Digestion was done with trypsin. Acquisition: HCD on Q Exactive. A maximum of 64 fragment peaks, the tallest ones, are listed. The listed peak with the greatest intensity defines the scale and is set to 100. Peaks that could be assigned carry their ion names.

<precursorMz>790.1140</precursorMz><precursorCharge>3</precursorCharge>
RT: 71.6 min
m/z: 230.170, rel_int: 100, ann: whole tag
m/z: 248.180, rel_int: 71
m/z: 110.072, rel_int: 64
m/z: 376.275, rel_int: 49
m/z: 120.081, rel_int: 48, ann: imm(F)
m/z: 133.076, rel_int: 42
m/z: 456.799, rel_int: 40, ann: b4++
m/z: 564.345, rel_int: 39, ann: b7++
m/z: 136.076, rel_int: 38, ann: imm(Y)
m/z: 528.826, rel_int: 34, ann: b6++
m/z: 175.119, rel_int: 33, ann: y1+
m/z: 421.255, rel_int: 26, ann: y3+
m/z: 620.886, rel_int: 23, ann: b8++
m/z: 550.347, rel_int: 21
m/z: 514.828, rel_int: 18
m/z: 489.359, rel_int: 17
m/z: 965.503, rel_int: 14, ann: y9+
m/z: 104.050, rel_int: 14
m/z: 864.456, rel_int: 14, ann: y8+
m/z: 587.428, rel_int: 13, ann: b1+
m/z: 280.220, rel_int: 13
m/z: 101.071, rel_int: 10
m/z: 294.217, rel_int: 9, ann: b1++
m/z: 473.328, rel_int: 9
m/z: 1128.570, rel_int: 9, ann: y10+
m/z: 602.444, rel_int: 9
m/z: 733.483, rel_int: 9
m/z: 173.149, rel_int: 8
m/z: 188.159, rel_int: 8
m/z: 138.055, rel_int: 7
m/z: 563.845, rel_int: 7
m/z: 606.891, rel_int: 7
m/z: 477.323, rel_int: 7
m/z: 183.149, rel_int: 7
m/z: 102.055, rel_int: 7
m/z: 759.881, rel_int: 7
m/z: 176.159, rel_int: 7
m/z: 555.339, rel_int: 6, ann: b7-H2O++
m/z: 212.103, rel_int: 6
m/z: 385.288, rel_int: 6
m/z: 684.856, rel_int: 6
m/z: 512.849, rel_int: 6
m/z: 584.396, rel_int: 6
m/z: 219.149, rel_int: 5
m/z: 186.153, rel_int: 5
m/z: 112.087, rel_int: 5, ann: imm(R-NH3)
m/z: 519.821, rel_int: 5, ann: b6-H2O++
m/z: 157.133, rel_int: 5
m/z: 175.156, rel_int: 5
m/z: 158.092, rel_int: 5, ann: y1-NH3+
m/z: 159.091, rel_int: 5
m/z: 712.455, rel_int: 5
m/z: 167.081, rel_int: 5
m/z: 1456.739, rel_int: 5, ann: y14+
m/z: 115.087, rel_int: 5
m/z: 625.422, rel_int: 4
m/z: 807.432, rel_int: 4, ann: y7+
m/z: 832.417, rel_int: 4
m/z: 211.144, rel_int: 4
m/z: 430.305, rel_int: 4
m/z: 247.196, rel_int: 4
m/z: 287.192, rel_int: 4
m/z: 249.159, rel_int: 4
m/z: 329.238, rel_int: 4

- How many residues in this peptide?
  It contains 18 residues.

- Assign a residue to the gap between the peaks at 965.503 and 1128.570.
  The difference is 163.067, which corresponds to tyrosine (Y), residue mass 163.063.

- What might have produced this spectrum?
  [TMT6plex]-K[TMT6plex]PLDGSALYTGSALDFVR - 99%

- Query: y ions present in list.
  y1, y3, y7, y8, y9, y10 and y14.

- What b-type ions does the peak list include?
  b1, b4, b6, b7 and b8.

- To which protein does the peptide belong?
  Collagen alpha-3(VI) chain (COL6A3, P12111), residues 516 to 533.